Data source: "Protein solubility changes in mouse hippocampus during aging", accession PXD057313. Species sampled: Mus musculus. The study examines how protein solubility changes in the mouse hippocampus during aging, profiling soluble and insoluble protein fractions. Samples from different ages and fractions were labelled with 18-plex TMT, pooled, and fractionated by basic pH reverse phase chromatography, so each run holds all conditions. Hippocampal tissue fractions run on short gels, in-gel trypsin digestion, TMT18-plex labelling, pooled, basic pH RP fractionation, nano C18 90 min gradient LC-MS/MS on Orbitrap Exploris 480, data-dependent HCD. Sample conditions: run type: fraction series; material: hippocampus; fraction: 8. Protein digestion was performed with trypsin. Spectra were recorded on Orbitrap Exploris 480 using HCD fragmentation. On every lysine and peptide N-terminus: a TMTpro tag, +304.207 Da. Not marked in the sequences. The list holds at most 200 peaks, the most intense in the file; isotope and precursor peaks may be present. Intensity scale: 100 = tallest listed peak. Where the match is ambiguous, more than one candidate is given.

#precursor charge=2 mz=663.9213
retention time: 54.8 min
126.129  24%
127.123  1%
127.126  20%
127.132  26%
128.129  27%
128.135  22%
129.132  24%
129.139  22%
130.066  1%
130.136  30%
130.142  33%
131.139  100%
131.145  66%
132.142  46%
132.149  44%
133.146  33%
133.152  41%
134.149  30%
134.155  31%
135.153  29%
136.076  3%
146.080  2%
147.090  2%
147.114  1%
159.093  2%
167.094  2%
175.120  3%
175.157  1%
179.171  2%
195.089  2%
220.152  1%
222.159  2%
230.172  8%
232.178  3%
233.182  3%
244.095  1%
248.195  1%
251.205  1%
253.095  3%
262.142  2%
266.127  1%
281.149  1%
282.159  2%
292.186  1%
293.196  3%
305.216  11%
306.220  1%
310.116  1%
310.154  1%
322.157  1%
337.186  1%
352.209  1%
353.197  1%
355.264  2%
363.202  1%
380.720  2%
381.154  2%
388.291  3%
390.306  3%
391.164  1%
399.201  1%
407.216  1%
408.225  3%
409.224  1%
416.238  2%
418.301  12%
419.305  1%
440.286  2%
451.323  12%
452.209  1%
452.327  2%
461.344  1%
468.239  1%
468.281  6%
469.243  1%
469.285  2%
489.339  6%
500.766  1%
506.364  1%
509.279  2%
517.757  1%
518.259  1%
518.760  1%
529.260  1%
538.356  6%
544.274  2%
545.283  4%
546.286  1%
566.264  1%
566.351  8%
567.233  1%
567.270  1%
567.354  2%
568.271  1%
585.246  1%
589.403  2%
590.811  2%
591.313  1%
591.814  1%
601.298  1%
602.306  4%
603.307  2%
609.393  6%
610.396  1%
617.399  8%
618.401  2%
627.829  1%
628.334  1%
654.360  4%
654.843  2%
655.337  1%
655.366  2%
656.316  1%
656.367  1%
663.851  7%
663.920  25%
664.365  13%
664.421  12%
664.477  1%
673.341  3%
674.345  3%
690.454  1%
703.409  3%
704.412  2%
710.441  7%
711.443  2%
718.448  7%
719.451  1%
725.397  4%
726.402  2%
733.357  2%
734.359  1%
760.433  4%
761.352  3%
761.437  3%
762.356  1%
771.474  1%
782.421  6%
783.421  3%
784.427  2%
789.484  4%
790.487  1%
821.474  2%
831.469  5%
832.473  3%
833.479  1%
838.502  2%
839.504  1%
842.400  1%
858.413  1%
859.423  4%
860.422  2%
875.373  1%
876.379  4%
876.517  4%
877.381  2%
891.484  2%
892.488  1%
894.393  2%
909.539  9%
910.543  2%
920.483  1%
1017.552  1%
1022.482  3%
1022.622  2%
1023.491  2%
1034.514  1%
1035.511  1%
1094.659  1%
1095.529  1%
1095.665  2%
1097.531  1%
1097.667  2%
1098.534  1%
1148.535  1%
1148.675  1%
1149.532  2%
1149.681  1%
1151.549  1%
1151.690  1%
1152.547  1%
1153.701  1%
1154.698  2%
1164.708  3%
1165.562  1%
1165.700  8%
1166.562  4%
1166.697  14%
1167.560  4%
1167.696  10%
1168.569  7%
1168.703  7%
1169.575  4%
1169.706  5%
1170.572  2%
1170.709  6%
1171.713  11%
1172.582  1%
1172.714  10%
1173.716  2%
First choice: LAQTASK (0.99)
Mods: only the fixed ones
Molecular formula: C46[13C]14H105N11[15N]4O17
Matched intensity: 68%
Bonds covered: 6 of 6
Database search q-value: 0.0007
Source protein: Adenomatous polyposis coli protein (Apc, Q61315)
Position in protein: 1592-1598
Observed mass: 1325.828 Da
Annotation:
| m/z | ion |
|---|---|
| 451.323 | y1 |
| 538.356 | y2 |
| 609.393 | y3 |
| 710.441 | y4 |
| 838.502 | y5 |
| 909.539 | y6 |
| 418.301 | b1 |
| 489.339 | b2 |
| 617.399 | b3 |
| 718.448 | b4 |
| 789.484 | b5 |
| 876.517 | b6 |
| 821.474 | y5-NH3 |
| 771.474 | b5-H2O |
| 390.306 | a1 |
| 461.344 | a2 |
| 589.403 | a3 |
| 690.454 | a4 |
| 663.920 | parent²⁺ |
| 305.216 | tag ion |
| 126.129 | reporter ion |
| 127.123 | reporter ion |
| 127.126 | reporter ion |
| 127.132 | reporter ion |
| 128.129 | reporter ion |
| 128.135 | reporter ion |
| 129.132 | reporter ion |
| 129.139 | reporter ion |
| 130.136 | reporter ion |
| 130.142 | reporter ion |
| 131.139 | reporter ion |
| 131.145 | reporter ion |
| 132.142 | reporter ion |
| 132.149 | reporter ion |
| 133.146 | reporter ion |
| 133.152 | reporter ion |
| 134.149 | reporter ion |
| 134.155 | reporter ion |
| 135.153 | reporter ion |
| 306.220 | tag ion iso1 |
| 419.305 | b1 iso1 |
| 452.327 | y1 iso1 |
| 610.396 | y3 iso1 |
| 618.401 | b3 iso1 |
| 664.421 | parent²⁺ iso1 |
| 711.443 | y4 iso1 |
| 719.451 | b4 iso1 |
| 790.487 | b5 iso1 |
| 839.504 | y5 iso1 |
| 910.543 | y6 iso1 |